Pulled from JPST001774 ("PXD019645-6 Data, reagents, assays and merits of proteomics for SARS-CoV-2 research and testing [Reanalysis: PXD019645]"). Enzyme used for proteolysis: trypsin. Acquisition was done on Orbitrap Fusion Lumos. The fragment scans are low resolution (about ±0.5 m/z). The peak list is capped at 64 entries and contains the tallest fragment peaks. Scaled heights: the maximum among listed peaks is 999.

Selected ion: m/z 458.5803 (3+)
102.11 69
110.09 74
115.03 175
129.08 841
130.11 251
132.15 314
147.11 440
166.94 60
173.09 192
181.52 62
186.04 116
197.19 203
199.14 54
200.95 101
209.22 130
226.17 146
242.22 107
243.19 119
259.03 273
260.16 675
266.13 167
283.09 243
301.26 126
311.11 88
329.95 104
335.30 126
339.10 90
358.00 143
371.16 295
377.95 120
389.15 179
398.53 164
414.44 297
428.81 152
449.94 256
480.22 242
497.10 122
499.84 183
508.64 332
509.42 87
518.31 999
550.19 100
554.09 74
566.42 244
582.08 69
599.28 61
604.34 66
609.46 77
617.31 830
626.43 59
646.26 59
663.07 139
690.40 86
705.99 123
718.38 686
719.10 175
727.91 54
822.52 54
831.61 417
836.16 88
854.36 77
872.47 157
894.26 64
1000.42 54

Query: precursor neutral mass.
1372.719 Da. Working: subtract the proton mass 1.00728 from the m/z, then multiply by 3.

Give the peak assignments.
147.11: y1
260.16: y2
389.15: y3
518.31: y4
617.31: y5
718.38: y6
831.61: y7
480.22: y8(2+)
508.64: y9(2+)
566.42: y10(2+)
377.95: y10(3+)
358.00: b3
428.81: b8(2+)
129.08: y1-H2O
242.22: y2-H2O
599.28: y5-H2O
499.84: y9-H2O(2+)
243.19: b2 or y2-NH3

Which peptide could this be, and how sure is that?
NQDGKITVEELK, probability 0.99